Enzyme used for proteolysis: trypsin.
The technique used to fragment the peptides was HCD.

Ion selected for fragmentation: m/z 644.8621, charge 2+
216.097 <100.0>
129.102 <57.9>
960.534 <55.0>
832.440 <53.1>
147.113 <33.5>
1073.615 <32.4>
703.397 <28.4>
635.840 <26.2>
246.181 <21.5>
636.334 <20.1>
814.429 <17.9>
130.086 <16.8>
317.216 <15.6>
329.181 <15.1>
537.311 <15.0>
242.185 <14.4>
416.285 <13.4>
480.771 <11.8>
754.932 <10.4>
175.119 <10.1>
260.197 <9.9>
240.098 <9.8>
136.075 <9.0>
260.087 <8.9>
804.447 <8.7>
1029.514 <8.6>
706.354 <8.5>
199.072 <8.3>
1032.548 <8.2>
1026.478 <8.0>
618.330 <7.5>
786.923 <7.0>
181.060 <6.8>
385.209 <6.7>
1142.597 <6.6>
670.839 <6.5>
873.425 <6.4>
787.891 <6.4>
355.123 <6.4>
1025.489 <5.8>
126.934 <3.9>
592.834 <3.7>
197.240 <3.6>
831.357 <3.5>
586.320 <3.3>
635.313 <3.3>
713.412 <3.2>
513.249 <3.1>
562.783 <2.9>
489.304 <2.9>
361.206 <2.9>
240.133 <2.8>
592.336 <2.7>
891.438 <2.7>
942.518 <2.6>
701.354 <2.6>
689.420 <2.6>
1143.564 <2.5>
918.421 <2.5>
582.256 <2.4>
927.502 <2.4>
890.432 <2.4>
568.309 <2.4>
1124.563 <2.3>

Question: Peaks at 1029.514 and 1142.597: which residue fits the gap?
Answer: Difference 113.083, in line with leucine or isoleucine (L/I) (residue mass 113.084).

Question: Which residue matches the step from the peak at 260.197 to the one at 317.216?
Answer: Measured gap 57.019 versus residue mass 57.021: a match to glycine (G).

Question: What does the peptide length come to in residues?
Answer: Peptide length = 12 residues.

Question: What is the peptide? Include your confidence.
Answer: SQIKEGTEVGLK
Posterior probability: 99%

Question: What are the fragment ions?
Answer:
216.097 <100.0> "b2"
129.102 <57.9> "y1-H2O"
960.534 <55.0> "y9"
832.440 <53.1> "y8"
147.113 <33.5> "y1"
1073.615 <32.4> "y10"
703.397 <28.4> "y7"
635.840 <26.2> "unassigned"
246.181 <21.5> "unassigned"
636.334 <20.1> "unassigned"
814.429 <17.9> "y8-H2O"
130.086 <16.8> "y1-NH3"
317.216 <15.6> "y3"
329.181 <15.1> "b3"
537.311 <15.0> "y10++"
242.185 <14.4> "y2-H2O"
416.285 <13.4> "y4"
480.771 <11.8> "y9++"
754.932 <10.4> "unassigned"
175.119 <10.1> "unassigned"
260.197 <9.9> "y2"
240.098 <9.8> "unassigned"
136.075 <9.0> "unassigned"
260.087 <8.9> "unassigned"
804.447 <8.7> "unassigned"
1029.514 <8.6> "b10"
706.354 <8.5> "unassigned"
199.072 <8.3> "b2-NH3"
1032.548 <8.2> "unassigned"
1026.478 <8.0> "unassigned"
618.330 <7.5> "unassigned"
786.923 <7.0> "unassigned"
181.060 <6.8> "unassigned"
385.209 <6.7> "unassigned"
1142.597 <6.6> "b11"
670.839 <6.5> "unassigned"
873.425 <6.4> "b8"
787.891 <6.4> "unassigned"
355.123 <6.4> "unassigned"
1025.489 <5.8> "unassigned"
126.934 <3.9> "unassigned"
592.834 <3.7> "y11-NH3++"
197.240 <3.6> "unassigned"
831.357 <3.5> "unassigned"
586.320 <3.3> "b5"
635.313 <3.3> "unassigned"
713.412 <3.2> "unassigned"
513.249 <3.1> "unassigned"
562.783 <2.9> "unassigned"
489.304 <2.9> "unassigned"
361.206 <2.9> "unassigned"
240.133 <2.8> "unassigned"
592.336 <2.7> "y11-H2O++"
891.438 <2.7> "unassigned"
942.518 <2.6> "y9-H2O"
701.354 <2.6> "unassigned"
689.420 <2.6> "unassigned"
1143.564 <2.5> "unassigned"
918.421 <2.5> "unassigned"
582.256 <2.4> "unassigned"
927.502 <2.4> "unassigned"
890.432 <2.4> "unassigned"
568.309 <2.4> "b5-H2O"
1124.563 <2.3> "unassigned"

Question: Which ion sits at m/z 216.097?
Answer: It is b2 at m/z 216.097: the first 2 residues (SQ), charge 1+.

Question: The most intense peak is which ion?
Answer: Ion: b2. m/z: 216.097. Corresponds to the first 2 residues (SQ), charge 1+.